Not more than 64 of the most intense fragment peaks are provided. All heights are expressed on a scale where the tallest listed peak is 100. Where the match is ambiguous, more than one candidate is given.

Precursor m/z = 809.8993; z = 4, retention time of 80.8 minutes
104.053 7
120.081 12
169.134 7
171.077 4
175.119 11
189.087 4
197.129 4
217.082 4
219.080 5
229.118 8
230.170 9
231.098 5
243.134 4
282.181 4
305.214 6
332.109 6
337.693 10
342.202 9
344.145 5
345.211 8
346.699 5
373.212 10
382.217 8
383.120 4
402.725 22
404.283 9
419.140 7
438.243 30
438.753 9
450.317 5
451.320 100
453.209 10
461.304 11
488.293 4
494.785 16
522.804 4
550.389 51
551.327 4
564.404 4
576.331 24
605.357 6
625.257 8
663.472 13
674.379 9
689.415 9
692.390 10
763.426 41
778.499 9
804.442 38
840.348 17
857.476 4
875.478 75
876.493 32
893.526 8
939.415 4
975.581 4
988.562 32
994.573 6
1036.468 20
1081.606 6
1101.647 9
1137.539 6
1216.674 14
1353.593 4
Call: (tmtpro)-VSNSALVSAFMTELETDTPVSQGDYDR - 99%
Mass error: +5.1 ppm | Matched intensity: 21% | Backbone bonds with an ion: 12 of 26 | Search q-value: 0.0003 | Order not shown by the fragments: S2-N3, L6-V7, S8-E15, T16-T18, S21-Q22, G23-D24, Y25-D26
Annotated peaks:
104.053 7 M immonium
120.081 12 F immonium
169.134 7 unknown
171.077 4 unknown
175.119 11 y1
189.087 4 unknown
197.129 4 unknown
217.082 4 unknown
219.080 5 unknown
229.118 8 unknown
230.170 9 unknown
231.098 5 unknown
243.134 4 unknown
282.181 4 unknown
305.214 6 whole tag
332.109 6 unknown
337.693 10 unknown
342.202 9 unknown
344.145 5 unknown
345.211 8 unknown
346.699 5 unknown
373.212 10 unknown
382.217 8 unknown
383.120 4 unknown
402.725 22 unknown
404.283 9 b1
419.140 7 unknown
438.243 30 unknown
438.753 9 unknown
450.317 5 unknown
451.320 100 unknown
453.209 10 y3
461.304 11 unknown
488.293 4 unknown
494.785 16 unknown
522.804 4 unknown
550.389 51 unknown
551.327 4 unknown
564.404 4 unknown
576.331 24 unknown
605.357 6 b3
625.257 8 y5
663.472 13 unknown
674.379 9 b4-H2O
689.415 9 unknown
692.390 10 b4
763.426 41 b5
778.499 9 unknown
804.442 38 unknown
840.348 17 y7
857.476 4 unknown
875.478 75 unknown
876.493 32 unknown
893.526 8 unknown
939.415 4 y8
975.581 4 b7
988.562 32 unknown
994.573 6 unknown
1036.468 20 y9
1081.606 6 unknown
1101.647 9 unknown
1137.539 6 unknown
1216.674 14 unknown
1353.593 4 y12
Probable co-eluting peptide: (tmtpro)-GVDLDALLDMSTDDLVK(tmtpro), 3+, precursor 810.11. Ions: 451.32 y1, 461.30 b2, 550.39 y2, 576.33 b3, 663.47 y3, 689.42 b4, 778.50 y4, 804.44 b5, 875.48 b6, 893.53 y5, 988.56 b7, 994.57 y6, 1081.61 y7, 1101.65 b8, 1216.67 b9

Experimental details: The sample was obtained from Arabidopsis thaliana. Conditions of this sample: material: seedlings; medium: MS solid medium. The digestion used trypsin. The instrument was Q Exactive HF, and the fragmentation method was HCD.